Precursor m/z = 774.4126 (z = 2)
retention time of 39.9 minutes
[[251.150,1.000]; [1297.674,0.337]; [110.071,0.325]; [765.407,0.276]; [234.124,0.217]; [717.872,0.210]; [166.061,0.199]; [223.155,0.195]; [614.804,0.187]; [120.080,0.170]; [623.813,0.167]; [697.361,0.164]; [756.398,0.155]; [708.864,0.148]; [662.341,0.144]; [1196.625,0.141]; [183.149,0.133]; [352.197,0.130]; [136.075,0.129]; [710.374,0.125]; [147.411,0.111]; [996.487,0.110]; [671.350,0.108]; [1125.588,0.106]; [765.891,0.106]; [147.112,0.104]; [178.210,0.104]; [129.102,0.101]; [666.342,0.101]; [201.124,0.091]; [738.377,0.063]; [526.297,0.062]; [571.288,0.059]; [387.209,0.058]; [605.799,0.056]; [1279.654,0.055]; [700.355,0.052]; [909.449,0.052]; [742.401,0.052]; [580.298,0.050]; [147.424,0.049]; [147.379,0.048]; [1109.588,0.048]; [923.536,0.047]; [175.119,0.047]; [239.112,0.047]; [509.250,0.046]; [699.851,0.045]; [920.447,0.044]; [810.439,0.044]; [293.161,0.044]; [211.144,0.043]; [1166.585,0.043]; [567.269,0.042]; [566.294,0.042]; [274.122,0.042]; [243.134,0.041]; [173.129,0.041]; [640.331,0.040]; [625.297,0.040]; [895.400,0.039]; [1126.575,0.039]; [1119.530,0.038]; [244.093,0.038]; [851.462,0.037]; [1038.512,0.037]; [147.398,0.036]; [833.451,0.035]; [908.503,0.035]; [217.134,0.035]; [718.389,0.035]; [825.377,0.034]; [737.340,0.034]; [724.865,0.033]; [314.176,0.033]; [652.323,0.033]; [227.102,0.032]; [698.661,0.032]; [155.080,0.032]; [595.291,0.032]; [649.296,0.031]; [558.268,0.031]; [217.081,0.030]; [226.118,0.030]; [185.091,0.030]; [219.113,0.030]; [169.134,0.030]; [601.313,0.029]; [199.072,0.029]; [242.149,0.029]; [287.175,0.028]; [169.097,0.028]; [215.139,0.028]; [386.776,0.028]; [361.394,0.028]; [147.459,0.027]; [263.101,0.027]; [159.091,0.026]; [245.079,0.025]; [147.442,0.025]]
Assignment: LHTASDLLGNHSLGL - confident, 99%
Modifications: none | Monoisotopic mass: 1546.8104 Da | Mass error: +0.2 ppm | Intensity explained: 55% | Backbone bonds with an ion: 11 of 14 | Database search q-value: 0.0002 | Observed mass: 1546.811 Da | Specificity: one end was not made by the enzyme | Residues whose order the peaks leave open: S5-D6, G9-N10, L13-G14
What each peak is:
  251.150 b2
  1297.674 y13
  110.071 immonium H
  765.407 prec-H2O 2+
  717.872 y14 2+
  223.155 a2
  614.804 b12-H2O 2+
  623.813 b12 2+
  697.361 y7
  708.864 b14 2+
  1196.625 y12
  352.197 b3
  710.374 a7
  671.350 b13-H2O 2+
  1125.588 y11
  765.891 prec-NH3 2+
  201.124 internal-SL
  738.377 b7
  526.297 y5
  571.288 b11-H2O 2+
  1279.654 y13-H2O
  700.355 b14-NH3 2+
  580.298 b11 2+
  923.536 y9
  239.112 internal-HT
  699.851 b14-H2O 2+
  810.439 y8
  173.129 internal-SL-CO
  625.297 b6
  1126.575 y11 M+1
  851.462 b8
  833.451 b8-H2O

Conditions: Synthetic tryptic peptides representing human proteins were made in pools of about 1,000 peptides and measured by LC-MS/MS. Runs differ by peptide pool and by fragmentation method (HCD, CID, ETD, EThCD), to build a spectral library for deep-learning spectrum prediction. Sample conditions: run type: standard; material: synthetic tryptic peptide pool. MS2 spectra: HCD, acquired on Orbitrap Fusion ETD. The peptides are synthetic standards.